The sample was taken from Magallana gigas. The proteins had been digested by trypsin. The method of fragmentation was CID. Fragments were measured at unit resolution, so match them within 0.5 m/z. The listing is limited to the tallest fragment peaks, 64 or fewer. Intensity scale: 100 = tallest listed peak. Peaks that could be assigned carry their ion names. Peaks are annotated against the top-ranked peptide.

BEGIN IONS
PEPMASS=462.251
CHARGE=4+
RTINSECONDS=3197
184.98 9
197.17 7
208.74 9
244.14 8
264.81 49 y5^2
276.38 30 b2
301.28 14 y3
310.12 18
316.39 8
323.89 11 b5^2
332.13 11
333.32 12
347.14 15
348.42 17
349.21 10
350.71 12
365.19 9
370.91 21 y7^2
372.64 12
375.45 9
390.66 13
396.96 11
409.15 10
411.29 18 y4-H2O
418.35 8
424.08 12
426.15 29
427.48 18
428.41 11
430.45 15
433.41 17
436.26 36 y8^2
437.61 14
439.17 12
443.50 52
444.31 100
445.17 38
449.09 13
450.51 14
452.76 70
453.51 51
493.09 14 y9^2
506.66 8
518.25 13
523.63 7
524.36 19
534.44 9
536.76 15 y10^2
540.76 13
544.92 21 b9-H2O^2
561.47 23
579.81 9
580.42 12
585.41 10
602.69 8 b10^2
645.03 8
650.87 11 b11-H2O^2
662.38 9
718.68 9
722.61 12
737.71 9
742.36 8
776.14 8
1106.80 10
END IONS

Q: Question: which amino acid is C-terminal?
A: Lysine (K)

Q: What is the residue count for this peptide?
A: Residues: 16.

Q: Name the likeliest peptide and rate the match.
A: FQKELESLMPDVKPGK
How sure: secure, 98%

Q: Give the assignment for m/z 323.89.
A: The ion b5^2 accounts for m/z 323.89: the first 5 residues (FQKEL), charge 2+.

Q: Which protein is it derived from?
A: MICOS complex subunit MIC60 (A0A8W8IMY3), residues 318 to 333 (not unique: other genes encoding it, 4).

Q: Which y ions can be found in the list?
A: y3, y5, y7, y8, y9 and y10.

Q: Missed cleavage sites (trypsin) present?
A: No cut occurred after K3, so the count is 1.